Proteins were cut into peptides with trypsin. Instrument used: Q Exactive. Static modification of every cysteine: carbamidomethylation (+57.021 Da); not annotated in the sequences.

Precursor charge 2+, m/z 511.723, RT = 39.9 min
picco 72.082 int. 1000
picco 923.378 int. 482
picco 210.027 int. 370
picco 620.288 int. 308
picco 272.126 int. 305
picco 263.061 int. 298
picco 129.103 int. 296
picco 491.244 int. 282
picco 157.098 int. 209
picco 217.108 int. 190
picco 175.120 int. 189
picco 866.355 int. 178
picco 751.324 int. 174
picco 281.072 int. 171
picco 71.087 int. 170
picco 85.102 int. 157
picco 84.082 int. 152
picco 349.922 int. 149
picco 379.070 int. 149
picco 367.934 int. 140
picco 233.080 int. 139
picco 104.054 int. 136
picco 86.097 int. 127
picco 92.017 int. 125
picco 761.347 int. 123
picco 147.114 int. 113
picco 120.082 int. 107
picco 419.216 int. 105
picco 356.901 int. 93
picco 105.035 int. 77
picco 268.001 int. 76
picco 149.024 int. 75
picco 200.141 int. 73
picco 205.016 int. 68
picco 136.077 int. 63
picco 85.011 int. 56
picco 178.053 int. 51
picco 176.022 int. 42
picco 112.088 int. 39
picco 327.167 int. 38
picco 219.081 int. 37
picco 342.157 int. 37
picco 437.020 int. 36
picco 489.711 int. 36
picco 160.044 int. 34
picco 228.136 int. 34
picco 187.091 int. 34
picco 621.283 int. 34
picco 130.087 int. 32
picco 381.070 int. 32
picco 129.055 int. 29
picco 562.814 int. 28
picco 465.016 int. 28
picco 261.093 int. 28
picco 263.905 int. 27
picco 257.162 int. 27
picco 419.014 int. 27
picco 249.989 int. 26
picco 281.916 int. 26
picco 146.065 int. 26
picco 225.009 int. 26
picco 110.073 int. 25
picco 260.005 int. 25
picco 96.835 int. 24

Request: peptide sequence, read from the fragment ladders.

Precursor (2+) at m/z 511.723: neutral mass 1021.431 Da.

The y-ion series, read from the C-terminus, with a start of 19.018 (water plus a proton):
y1 175.120: +156.102 = R
y? 491.244: +316.124 = maybe C(+57.02) + R; order not shown
y? 620.288: +129.044 = E
y? 751.324: +131.036 = M
y? 866.355: +115.031 = D
y? 923.378: +57.023 = G
From the last y ion to the intact peptide (MH+): 99.06 = V

b series from the N-terminal end, starting value H+ (1.007):
b? 157.098: +156.091 = maybe R, or G + V; order not shown
b? 272.126: +115.028 = D

Putting the steps together: VGDME(316.124 Da)R. This is not a full sequence.

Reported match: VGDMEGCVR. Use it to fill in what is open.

316.124 = GC(cam)V (calculated 316.121)
Peptide mass: 1021.432 Da (calculated).

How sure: confident
Interpreted peaks:
Imm-V: 72.082
Imm-M: 104.054
Imm-R-NH3: 112.088
a2: 129.103
b2: 157.098
y1: 175.120
y2-NH3: 257.162
internal ME: 261.093
b3: 272.126
y4: 491.244
y5: 620.288
y6: 751.324
y7: 866.355
y8: 923.378